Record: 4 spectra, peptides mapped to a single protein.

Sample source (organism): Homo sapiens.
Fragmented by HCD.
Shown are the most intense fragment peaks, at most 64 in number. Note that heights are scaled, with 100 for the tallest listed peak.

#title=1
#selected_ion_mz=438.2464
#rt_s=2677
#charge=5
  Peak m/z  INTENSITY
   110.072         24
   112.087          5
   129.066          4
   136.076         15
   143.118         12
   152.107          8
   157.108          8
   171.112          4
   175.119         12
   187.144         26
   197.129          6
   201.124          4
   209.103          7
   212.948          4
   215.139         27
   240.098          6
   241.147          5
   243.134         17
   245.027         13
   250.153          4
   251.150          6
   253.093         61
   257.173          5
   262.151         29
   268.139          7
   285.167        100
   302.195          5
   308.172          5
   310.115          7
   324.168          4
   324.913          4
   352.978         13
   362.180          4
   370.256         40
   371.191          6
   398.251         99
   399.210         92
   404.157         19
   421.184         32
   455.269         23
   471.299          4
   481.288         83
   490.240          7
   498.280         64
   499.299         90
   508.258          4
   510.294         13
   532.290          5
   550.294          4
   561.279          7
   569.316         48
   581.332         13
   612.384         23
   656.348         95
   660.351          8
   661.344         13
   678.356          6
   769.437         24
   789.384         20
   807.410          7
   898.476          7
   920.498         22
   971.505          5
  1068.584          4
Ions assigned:
175.119 y1 +R
262.151 y2 +S
399.210 y3 +H
498.280 y4 +V
569.316 y5 +A
656.348 y6 +S
769.437 y7 +I
898.476 y8 +E
1068.584 y10 +AV
285.167 b2 +RQ
398.251 b3 +L
499.299 b4 +T
250.153 b4++
612.384 b5 +L
157.108 y1-H2O
268.139 b2-NH3
481.288 b4-H2O
241.147 b4-H2O++
257.173 a2
370.256 a3
143.118 int(AV-CO)
171.112 int(AV)
187.144 int(LT-CO)
197.129 int(LT-H2O)
201.124 int(IS)
209.103 int(HA)
215.139 int(LT)
243.134 int(LE)
251.150 int(LH)
308.172 int(HAV)
324.168 int(VHS)
371.191 int(LEQ)
110.072 immonium H
112.087 immonium R-NH3
Proposed sequence: RQLTLEQLHAVEISAVHSR
How sure: 99%

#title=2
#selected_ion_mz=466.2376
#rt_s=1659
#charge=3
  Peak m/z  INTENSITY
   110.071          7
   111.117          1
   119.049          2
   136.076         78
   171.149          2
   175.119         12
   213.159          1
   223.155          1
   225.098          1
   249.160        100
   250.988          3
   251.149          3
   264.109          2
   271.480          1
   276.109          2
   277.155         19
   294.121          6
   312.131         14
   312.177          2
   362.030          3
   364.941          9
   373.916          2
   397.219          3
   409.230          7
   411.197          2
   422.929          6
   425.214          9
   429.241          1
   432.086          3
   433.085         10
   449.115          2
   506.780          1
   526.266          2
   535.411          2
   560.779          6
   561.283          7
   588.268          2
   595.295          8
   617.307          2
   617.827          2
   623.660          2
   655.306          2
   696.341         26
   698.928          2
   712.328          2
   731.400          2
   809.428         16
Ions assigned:
175.119 y1 +R
312.177 y2 +H
409.230 y3 +P
595.295 y5 +EG
696.341 y6 +T
809.428 y7 +L
560.779 y10++ +SSH
277.155 b2 +YL
249.160 a2
223.155 int(HL-CO)
225.098 int(SH)
251.149 int(HL)
294.121 int(SSH-H2O)
312.131 int(SSH)
425.214 int(LSSH)
110.071 immonium H
136.076 immonium Y
561.283 y10++ 13C
Proposed sequence: YLSSHLTEGPHR
How sure: 99%

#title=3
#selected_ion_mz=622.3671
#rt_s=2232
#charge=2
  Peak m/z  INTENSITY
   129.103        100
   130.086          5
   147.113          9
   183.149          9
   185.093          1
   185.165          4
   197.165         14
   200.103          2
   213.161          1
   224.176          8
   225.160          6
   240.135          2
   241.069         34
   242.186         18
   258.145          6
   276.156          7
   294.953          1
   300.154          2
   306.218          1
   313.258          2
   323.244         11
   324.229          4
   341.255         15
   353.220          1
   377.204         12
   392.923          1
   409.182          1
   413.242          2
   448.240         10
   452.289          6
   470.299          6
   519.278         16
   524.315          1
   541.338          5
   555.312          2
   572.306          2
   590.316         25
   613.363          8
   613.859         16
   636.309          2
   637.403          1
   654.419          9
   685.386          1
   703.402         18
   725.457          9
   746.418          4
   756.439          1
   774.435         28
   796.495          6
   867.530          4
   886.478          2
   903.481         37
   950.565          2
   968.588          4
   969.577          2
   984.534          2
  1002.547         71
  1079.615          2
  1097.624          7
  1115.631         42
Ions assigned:
147.113 y1 +K
276.156 y2 +E
377.204 y3 +T
448.240 y4 +A
519.278 y5 +A
590.316 y6 +A
703.402 y7 +L
774.435 y8 +A
903.481 y9 +E
1002.547 y10 +V
1115.631 y11 +L
242.186 b2 +KL
341.255 b3 +V
470.299 b4 +E
541.338 b5 +A
654.419 b6 +L
725.457 b7 +A
796.495 b8 +A
867.530 b9 +A
968.588 b10 +T
1097.624 b11 +E
129.103 y1-H2O
130.086 y1-NH3
258.145 y2-H2O
572.306 y6-H2O
685.386 y7-H2O
984.534 y10-H2O
224.176 b2-H2O
225.160 b2-NH3
323.244 b3-H2O
324.229 b3-NH3
452.289 b4-H2O
524.315 b5-NH3
950.565 b10-H2O
1079.615 b11-H2O
313.258 a3
613.363 precursor-H2O++
613.859 precursor-NH3++
185.165 int(LV-CO)
213.161 int(LV)
300.154 int(VEA)
413.242 int(LVEA)
Proposed sequence: KLVEALAAATEK
How sure: 99%

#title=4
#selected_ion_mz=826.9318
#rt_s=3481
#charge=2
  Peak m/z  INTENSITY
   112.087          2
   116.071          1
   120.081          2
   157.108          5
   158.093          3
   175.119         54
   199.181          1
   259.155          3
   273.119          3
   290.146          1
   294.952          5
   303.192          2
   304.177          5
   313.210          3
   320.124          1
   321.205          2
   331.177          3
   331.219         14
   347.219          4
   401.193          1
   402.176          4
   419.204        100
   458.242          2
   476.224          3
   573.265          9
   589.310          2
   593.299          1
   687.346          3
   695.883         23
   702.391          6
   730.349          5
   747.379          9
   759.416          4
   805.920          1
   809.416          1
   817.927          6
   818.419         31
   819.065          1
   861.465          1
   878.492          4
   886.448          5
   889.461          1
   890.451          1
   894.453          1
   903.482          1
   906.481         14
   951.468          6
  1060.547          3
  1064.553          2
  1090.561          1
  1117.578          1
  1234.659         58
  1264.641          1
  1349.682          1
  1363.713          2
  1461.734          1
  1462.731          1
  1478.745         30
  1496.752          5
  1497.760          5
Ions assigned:
175.119 y1 +R
290.146 y2 +D
593.299 y5 +GFV
747.379 y7 +PG
894.453 y8 +F
951.468 y9 +G
1064.553 y10 +L
1234.659 y12 +GL
1349.682 y13 +D
1496.752 y14 +F
304.177 b2 +RF
419.204 b3 +D
476.224 b4 +G
589.310 b5 +L
702.391 b6 +L
759.416 b7 +G
906.481 b8 +F
1060.547 b10 +PG
1117.578 b11 +G
1264.641 b12 +F
1363.713 b13 +V
1478.745 b14 +D
157.108 y1-H2O
158.093 y1-NH3
273.119 y2-NH3
730.349 y7-NH3
401.193 b3-H2O
402.176 b3-NH3
889.461 b8-NH3
878.492 a8
817.927 precursor-H2O++
818.419 precursor-NH3++
320.124 int(FDG)
458.242 int(PGGFV)
573.265 int(PGGFVD)
112.087 immonium R-NH3
120.081 immonium F
1497.760 y14 13C
Proposed sequence: RFDGLLGFPGGFVDR
How sure: 99%

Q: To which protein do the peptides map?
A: Tudor-interacting repair regulator protein (NUDT16L1, Q9BRJ7).

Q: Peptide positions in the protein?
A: RFDGLLGFPGGFVDR (55-69), YLSSHLTEGPHR (96-107), RQLTLEQLHAVEISAVHSR (115-133), KLVEALAAATEK (187-198).

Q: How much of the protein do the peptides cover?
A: Coverage: 58 of 211 residues, 27%.